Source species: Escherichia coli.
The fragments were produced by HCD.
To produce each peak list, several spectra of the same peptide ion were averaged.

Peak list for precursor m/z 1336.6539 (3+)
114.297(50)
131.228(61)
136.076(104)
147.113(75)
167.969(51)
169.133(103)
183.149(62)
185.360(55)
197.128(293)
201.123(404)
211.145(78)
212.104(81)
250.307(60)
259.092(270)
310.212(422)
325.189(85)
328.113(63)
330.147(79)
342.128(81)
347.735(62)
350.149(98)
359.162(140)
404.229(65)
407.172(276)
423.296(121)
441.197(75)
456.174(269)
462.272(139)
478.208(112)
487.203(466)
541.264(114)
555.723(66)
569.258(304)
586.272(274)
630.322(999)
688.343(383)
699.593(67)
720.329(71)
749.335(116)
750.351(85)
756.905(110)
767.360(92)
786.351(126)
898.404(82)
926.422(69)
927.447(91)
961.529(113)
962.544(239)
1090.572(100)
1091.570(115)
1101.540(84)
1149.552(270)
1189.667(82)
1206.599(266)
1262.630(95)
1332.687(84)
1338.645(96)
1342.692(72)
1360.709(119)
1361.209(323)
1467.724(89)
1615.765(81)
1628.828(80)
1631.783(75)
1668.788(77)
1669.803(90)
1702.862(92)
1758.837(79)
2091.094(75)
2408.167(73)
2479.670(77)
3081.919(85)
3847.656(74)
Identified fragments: 147.113 [y1] | 462.272 [y4] | 961.529 [y9] | 1090.572 [y10] | 1189.667 [y11] | 1467.724 [y13] | 487.203 [b4] | 586.272 [b5] | 749.335 [b6] | 1702.862 [y31-18^2] | 1262.630 [b23-17^2] | 201.123 [a2] | 325.189 [PNI internal] | 136.076 [Imm-Y] | 750.351 [b6 iso1] | 1091.570 [y10 iso1]
Potential peptides:
- DIEEVYLN(deam)GDLEHGAPNILNVSFN(deam)YVEGESLIMALK | 55%
- DIEEVYLNGDLEHGAPNILN(deam)VSFN(deam)YVEGESLIMALK | 10%
- DIEEVYLNGDLEHGAPN(deam)ILNVSFN(deam)YVEGESLIMALK | 10%
- DIEEVYLN(deam)GDLEHGAPNILN(deam)VSFNYVEGESLIMALK | 5%